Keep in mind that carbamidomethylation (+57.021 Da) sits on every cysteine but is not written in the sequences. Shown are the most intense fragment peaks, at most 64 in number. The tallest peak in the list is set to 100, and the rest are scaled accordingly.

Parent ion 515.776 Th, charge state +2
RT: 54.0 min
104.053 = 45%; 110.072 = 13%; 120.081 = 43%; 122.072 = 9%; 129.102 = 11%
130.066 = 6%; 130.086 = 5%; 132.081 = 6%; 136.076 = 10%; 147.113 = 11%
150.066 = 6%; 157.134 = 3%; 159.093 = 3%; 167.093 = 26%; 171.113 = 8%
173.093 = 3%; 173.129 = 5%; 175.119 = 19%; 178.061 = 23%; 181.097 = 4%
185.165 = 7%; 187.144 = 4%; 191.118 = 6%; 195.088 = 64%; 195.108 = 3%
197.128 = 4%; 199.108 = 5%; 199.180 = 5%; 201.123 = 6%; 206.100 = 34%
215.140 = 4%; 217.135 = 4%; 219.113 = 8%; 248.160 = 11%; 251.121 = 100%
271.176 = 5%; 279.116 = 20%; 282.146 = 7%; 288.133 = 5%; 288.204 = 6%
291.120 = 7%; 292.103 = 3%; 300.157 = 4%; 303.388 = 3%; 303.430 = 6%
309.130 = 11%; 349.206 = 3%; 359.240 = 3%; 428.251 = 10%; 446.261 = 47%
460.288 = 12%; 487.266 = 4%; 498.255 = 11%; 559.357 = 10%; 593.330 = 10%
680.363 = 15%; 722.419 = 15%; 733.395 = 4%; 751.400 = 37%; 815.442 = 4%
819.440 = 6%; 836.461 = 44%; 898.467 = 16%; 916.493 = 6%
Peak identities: y1 +R (175.119), y2 +I (288.204), y3 +A (359.240), y4 +T (460.288), y5 +V (559.357), y6 +Y (722.419), y7 +N (836.461), y8²⁺ +H (487.266), b2 +GH (195.088), b3 +N (309.130), y2-NH3 (271.176), y7-NH3 (819.440), b3-H2O (291.120), b3-NH3 (292.103), a2 (167.093), Imm-H (110.072), Imm-Y (136.076)
Candidate: GHNYVTAIR
Posterior probability: 0.99
Formula: C45H71N15O13 | Calculated mass: 1029.5356 Da | Explained intensity: 30% | Bonds covered: 8 of 8 | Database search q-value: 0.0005 | Species: Mus musculus | Precursor neutral mass: 1029.537 Da | Cleavage: one end was not made by the enzyme | Residues the ladder does not order: none

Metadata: Organisms in this study: Homo sapiens and Mus musculus. Proteolysis: trypsin. Peptides were fragmented with HCD.